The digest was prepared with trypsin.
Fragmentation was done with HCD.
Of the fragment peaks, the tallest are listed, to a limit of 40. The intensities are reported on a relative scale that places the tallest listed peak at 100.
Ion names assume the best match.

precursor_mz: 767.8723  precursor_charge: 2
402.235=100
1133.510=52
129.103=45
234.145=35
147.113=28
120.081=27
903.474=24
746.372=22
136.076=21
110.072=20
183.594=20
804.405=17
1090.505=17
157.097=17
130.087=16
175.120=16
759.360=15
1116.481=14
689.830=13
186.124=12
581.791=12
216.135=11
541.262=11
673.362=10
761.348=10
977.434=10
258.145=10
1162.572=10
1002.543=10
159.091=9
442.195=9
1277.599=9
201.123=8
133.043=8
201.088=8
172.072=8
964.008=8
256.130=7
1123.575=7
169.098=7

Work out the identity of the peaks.
147.113	y1 +K
234.145	y2 +S
402.235	y4 +PA
673.362	y6 +RD
804.405	y7 +M
903.474	y8 +V
1002.543	y9 +V
1162.572	y10 +C[Carbamidomethyl]
581.791	y10 2+
1277.599	y11 +D
689.830	y12 2+ +T
157.097	b1 +[Carbamyl]-L
258.145	b2 +T
1133.510	b9
130.087	y1-NH3
216.135	y2-H2O
1116.481	b9-NH3
129.103	a1
759.360	p-NH3 2+
169.098	PA internal
256.130	PAS internal
133.043	Imm-C(cam)

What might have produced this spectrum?
[Carbamyl]-LTDC[Carbamidomethyl]VVMRDPASK
Posterior probability: 99%

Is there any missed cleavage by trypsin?
It contains 1, located after R8.

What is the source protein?
Heterogeneous nuclear ribonucleoproteins A2/B1 (HNRNPA2B1, P22626), residues 47 to 59.